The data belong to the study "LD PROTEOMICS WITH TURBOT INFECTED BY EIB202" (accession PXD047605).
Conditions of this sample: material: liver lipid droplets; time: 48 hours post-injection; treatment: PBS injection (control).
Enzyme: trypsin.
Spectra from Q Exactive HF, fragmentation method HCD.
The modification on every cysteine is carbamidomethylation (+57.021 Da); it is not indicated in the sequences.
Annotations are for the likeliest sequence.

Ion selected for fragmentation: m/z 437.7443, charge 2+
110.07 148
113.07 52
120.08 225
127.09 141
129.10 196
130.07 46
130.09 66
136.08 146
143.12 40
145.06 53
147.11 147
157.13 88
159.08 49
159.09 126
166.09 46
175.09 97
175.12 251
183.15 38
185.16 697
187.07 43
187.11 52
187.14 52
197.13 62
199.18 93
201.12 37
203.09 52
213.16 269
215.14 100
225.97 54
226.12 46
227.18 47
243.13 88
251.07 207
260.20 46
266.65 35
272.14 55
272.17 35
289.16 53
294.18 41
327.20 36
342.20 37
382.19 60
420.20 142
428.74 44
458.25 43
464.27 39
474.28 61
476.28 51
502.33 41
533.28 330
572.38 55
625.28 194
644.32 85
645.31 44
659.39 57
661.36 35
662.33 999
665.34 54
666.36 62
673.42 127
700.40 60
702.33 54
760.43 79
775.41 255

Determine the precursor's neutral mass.
873.474 Da, the result of (m/z minus 1.00728) times 2.

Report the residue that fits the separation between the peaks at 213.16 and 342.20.
Spacing 129.04 -> glutamate (E), residue mass 129.04.

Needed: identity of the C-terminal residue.
Arginine, i.e. R.

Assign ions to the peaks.
175.12 [y1 +R], 289.16 [y2 +N], 420.20 [y3 +M], 533.28 [y4 +L], 662.33 [y5 +E], 775.41 [y6 +L], 213.16 [b2 +VL], 342.20 [b3 +E], 272.14 [y2-NH3], 644.32 [y5-H2O], 645.31 [y5-NH3], 185.16 [a2], 428.74 [parent-H2O^2], 215.14 [int(LE-CO)], 243.13 [int(LE)]

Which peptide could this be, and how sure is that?
1) VLELMNR (0.99)